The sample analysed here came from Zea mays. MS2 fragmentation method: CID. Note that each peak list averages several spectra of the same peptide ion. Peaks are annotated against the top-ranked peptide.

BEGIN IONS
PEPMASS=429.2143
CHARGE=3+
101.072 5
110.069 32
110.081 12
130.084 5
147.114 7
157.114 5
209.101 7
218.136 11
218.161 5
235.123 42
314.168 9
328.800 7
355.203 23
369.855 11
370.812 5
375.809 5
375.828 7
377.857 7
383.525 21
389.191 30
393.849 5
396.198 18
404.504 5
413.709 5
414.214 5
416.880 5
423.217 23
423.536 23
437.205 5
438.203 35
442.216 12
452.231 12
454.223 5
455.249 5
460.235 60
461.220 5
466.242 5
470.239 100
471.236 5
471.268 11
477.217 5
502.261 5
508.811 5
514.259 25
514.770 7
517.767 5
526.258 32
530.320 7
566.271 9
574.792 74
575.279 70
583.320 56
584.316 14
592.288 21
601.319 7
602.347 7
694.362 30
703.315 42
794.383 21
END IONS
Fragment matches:
470.239 → y4
574.792 → y11 2+
575.279 → b6
460.235 → b5
583.320 → y5
235.123 → b2
703.315 → b7
438.203 → PPGAD internal
526.258 → y10 2+
110.069 → immonium H
389.191 → b4
694.362 → y6-NH3
355.203 → y3
423.217 → parent-H2O 3+
423.536 → parent-NH3 3+
383.525 → y11 3+
584.316 → y5 13C
442.216 → b5-H2O
452.231 → y4-H2O
314.168 → b3-H2O
566.271 → y11-NH3 2+
147.114 → y1
209.101 → HA internal
101.072 → immonium Q
130.084 → y1-NH3
413.709 → y7 2+
414.214 → y7 2+ 13C
471.236 → y4 13C
517.767 → y10-NH3 2+
Peptide: HPPGADQLDHAK (secure)
Formula: C55H84N18O18; Monoisotopic mass: 1284.6211 Da; Explained intensity: 76%; Backbone bonds with an ion: 9 of 11; Order not fixed by the main ion series: P3-G4, H10-A11